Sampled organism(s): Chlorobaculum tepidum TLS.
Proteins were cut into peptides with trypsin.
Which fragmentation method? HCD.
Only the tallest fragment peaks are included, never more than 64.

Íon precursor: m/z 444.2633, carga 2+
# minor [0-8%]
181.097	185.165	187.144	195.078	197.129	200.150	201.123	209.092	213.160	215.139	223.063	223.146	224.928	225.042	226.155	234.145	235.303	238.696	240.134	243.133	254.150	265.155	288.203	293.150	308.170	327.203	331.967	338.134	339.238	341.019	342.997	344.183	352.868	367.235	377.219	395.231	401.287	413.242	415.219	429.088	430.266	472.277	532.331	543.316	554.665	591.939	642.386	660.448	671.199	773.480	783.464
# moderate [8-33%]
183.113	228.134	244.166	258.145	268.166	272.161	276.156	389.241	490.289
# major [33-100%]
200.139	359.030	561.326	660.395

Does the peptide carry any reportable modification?
Negative.

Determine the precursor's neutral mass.
886.512 Da, i.e. (m/z − 1.00728) × 2.

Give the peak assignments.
{"185.165": "internal-LV-CO", "187.144": "internal-TL-CO", "197.129": "internal-TL-H2O", "200.139": "a2", "213.160": "internal-LV", "215.139": "internal-TL", "228.134": "b2", "243.133": "internal-LE", "258.145": "y2-H2O", "272.161": "y5-H2O²⁺", "276.156": "y2", "327.203": "b3", "344.183": "internal-TLE", "389.241": "y3", "415.219": "internal-ATLE", "472.277": "y4-H2O", "490.289": "y4", "543.316": "y5-H2O", "561.326": "y5", "642.386": "y6-H2O", "660.395": "y6", "773.480": "y7"}

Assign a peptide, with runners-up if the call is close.
NLVATLEK, 99%